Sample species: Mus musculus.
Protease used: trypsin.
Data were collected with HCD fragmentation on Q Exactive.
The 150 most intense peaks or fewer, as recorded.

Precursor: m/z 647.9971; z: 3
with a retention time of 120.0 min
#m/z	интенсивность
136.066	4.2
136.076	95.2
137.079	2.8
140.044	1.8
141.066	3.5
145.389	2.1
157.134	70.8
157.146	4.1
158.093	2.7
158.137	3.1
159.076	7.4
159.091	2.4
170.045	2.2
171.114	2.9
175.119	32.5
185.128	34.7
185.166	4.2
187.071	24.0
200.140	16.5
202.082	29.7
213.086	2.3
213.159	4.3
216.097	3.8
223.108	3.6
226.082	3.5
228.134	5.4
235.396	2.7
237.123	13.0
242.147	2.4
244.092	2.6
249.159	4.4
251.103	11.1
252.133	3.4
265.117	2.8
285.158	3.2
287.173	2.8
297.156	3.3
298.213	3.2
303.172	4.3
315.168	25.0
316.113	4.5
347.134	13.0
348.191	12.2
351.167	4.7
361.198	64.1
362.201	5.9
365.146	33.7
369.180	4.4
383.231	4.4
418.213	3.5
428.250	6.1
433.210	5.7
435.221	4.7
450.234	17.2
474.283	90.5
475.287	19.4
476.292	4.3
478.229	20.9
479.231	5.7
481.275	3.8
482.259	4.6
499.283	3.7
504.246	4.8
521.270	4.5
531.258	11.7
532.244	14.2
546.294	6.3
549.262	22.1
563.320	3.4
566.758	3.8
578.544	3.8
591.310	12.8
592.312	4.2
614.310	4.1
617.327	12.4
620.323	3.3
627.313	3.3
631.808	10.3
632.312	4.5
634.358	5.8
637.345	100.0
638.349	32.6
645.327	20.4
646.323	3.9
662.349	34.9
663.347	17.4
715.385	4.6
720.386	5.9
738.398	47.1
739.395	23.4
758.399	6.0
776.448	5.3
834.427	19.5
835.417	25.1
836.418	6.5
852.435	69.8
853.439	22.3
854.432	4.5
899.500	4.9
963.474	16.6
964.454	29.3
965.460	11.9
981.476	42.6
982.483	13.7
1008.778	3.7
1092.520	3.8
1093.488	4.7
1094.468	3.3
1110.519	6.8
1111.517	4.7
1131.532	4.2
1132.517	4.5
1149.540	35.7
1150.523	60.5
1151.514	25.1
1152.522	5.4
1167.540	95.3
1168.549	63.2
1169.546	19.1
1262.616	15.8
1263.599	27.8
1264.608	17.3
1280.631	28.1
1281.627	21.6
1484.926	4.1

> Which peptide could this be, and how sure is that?
ALYSNILGEENTYLWR
Chance of being right: 99%

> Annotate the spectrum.
136.076 is immonium Y; 137.079 is immonium Y iso1; 157.134 is a_2; 158.093 is y_1-NH3; 158.137 is a_2 iso1; 159.076 is GE-CO internal; 159.091 is immonium W; 171.114 is LG internal; 175.119 is y_1; 185.128 is b_2; 187.071 is GE internal; 200.140 is NI-CO internal; 202.082 is SN internal; 216.097 is NT internal; 223.108 is YS-CO internal; 226.082 is EN-H2O internal; 228.134 is NI internal; 237.123 is TY-CO internal; 244.092 is EN internal; 251.103 is YS internal; 265.117 is TY internal; 297.156 is SNI-H2O internal; 315.168 is SNI internal; 316.113 is GEE internal; 347.134 is YSN-H2O internal; 348.191 is b_3; 361.198 is y_2; 362.201 is y_2 iso1; 365.146 is YSN internal; 418.213 is y_6-NH3++; 428.250 is SNIL internal; 435.221 is b_4; 474.283 is y_3; 475.287 is y_3 iso1; 476.292 is y_3 iso2; 478.229 is LYSN internal; 479.231 is LYSN internal iso1; 521.270 is a_5; 531.258 is b_5-H2O; 532.244 is b_5-NH3; 549.262 is b_5; 620.323 is y_4-NH3; 631.808 is y_10-H2O++; 632.312 is y_10-H2O++ iso1; 634.358 is a_6; 637.345 is y_4; 638.349 is y_4 iso1; 645.327 is b_6-NH3; 662.349 is b_6; 663.347 is b_6 iso1; 720.386 is y_5-H2O; 738.398 is y_5; 739.395 is y_5 iso1; 834.427 is y_6-H2O; 835.417 is y_6-NH3; 836.418 is y_6-NH3 iso1; 852.435 is y_6; 853.439 is y_6 iso1; 963.474 is y_7-H2O; 964.454 is y_7-NH3; 965.460 is y_7-NH3 iso1; 981.476 is y_7; 982.483 is y_7 iso1; 1092.520 is y_8-H2O; 1093.488 is y_8-NH3; 1110.519 is y_8; 1111.517 is y_8 iso1; 1149.540 is y_9-H2O; 1150.523 is y_9-NH3; 1167.540 is y_9; 1168.549 is y_9 iso1; 1169.546 is y_9 iso2; 1262.616 is y_10-H2O; 1263.599 is y_10-NH3; 1264.608 is y_10-NH3 iso1; 1280.631 is y_10; 1281.627 is y_10 iso1